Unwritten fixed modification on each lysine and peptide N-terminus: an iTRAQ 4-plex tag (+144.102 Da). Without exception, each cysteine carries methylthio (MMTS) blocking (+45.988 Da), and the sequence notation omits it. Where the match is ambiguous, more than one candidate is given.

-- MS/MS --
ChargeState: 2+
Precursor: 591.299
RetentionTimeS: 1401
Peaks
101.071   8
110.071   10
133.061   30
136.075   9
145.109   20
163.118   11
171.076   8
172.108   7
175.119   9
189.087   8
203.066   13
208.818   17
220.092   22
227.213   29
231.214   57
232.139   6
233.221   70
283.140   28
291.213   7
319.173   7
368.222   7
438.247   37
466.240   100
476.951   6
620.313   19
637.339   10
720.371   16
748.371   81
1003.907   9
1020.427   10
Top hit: SAYPGQITSN
ID confidence: secure
Modified residues: only the fixed ones; Molecular formula: C48[13C]3H80N13[15N]O18; Calculated mass: 1180.5846 Da; Intensity explained: 60%; Cleavages seen: 6 of 9; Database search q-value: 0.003; Species: Bos taurus; Precursor neutral mass: 1180.583 Da; Cleavage: one end was not made by the enzyme
Peak annotations: 466.240 (b3); 748.371 (b6); 438.247 (a3); 133.061 (y1); 283.140 (internal-PGQ); 220.092 (y2); 145.109 (tag ion); 620.313 (b5); 720.371 (a6); 203.066 (y2-NH3); 136.075 (immonium Y); 189.087 (internal-TS); 101.071 (immonium Q); 171.076 (internal-TS-H2O); 232.139 (b1)

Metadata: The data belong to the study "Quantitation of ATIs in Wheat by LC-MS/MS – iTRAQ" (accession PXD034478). Species in the dataset: Triticum aestivum and Triticum turgidum subsp. durum. Flour extracted with 50% 1-propanol/Tris/DTT (total extractable protein), acetone precipitation, trypsin digestion, iTRAQ 4-plex labelling, high-pH RP fractionation into 12 fractions, nanoLC on PepMap C18 with Q Exactive HF DDA. The sample: material: wholemeal flour (grain); extract: total extractable protein (50% 1-propanol, Tris-HCl, DTT), tryptic peptides; itraq mix: control cultivar (114, 116) and ATI-silenced line (115, 117). The proteins underwent trypsin digestion. The instrument was Q Exactive HF.